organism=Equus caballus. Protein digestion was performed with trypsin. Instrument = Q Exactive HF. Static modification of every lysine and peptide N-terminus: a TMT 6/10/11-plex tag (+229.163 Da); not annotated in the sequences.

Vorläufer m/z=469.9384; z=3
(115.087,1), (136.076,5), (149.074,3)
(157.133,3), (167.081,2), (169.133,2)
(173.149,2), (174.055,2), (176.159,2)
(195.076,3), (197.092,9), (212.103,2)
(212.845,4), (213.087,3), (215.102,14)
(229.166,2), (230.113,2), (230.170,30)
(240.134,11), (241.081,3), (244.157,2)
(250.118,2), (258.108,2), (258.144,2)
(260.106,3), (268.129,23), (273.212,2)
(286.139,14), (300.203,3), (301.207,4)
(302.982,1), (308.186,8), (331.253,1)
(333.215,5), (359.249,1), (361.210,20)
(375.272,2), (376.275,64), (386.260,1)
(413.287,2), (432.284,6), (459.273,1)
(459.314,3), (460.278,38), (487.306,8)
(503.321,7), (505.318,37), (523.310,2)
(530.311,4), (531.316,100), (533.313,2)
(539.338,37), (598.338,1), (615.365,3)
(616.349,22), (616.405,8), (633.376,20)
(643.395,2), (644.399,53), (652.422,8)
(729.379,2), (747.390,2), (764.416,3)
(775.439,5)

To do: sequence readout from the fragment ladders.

From precursor m/z 469.9384 and charge 3+, the neutral mass comes to 1406.793 Da.

y series, C-terminal residue first, counted from water plus a proton (19.018):
y1 376.275: +357.257 = K(+229.16)
y2 505.318: +129.043 = E
y3 633.376: +128.058 = Q
y4 764.416: +131.040 = M
The last y ion falls 643.38 short of MH+, which corresponds to a stretch that the mass alone does not identify

The b ions, taken from the N-terminus, build up from a proton (1.007):
b1 361.210: +360.203 = M with the terminal +229.16
b2 460.278: +99.068 = V
b3 531.316: +71.038 = A
b4 644.399: +113.083 = L/I
b5 775.439: +131.040 = M
Between the last b ion and the whole peptide (MH+ - H2O): 614.35 = a stretch that the mass alone does not identify

This spectrum was matched to MVALMQEK, which has a computed mass of 1406.803 Da. The ladders do not distinguish L from I.

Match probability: 99%
Ions assigned: {"376.28": "y1", "505.32": "y2", "633.38": "y3", "764.42": "y4", "361.21": "b1", "460.28": "b2", "531.32": "b3", "644.40": "b4", "775.44": "b5", "359.25": "y1-NH3", "487.31": "y2-H2O", "244.16": "y2-H2O^2", "615.37": "y3-H2O", "616.35": "y3-NH3", "308.19": "y3-H2O^2", "747.39": "y4-NH3", "333.22": "a1", "432.28": "a2", "503.32": "a3", "616.41": "a4", "230.11": "QE-CO internal", "258.11": "QE internal", "260.11": "MQ internal", "230.17": "whole tag"}